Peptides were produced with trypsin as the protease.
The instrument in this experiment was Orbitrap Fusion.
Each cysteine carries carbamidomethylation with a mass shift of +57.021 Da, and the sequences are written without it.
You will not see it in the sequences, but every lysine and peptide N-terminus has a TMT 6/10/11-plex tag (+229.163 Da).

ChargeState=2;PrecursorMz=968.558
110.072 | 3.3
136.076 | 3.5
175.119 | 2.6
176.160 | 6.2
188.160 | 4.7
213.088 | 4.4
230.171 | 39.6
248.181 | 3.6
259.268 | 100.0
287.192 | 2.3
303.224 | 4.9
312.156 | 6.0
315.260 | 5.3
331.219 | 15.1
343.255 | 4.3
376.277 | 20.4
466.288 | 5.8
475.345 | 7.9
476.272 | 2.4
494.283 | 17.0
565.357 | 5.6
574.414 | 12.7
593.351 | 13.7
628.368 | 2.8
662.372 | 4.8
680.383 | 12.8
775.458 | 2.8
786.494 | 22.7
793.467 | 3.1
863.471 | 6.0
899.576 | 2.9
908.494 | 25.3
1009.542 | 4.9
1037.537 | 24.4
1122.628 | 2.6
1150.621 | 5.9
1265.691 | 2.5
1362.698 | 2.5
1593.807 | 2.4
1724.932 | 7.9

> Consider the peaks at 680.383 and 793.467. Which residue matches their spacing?
Peak-to-peak difference 113.084; matches leucine or isoleucine (L/I), residue mass 113.084.

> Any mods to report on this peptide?
No, none.

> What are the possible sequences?
1) TYVSIDEIPDVVK (almost certain)

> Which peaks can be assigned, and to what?
376.277  y1
475.345  y2
574.414  y3
786.494  y5
899.576  y6
331.219  b1
494.283  b2
593.351  b3
680.383  b4
793.467  b5
908.494  b6
1037.537  b7
1150.621  b8
1362.698  b10
476.272  b2-18
662.372  b4-18
775.458  b5-18
303.224  a1
466.288  a2
565.357  a3
1009.542  a7
1122.628  a8
213.088  int. PD
312.156  int. PDV
136.076  Y immonium
230.171  intact tag

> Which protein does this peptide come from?
Penicillin-binding protein 1A/1B (ponA, P39793), residues 96 to 108.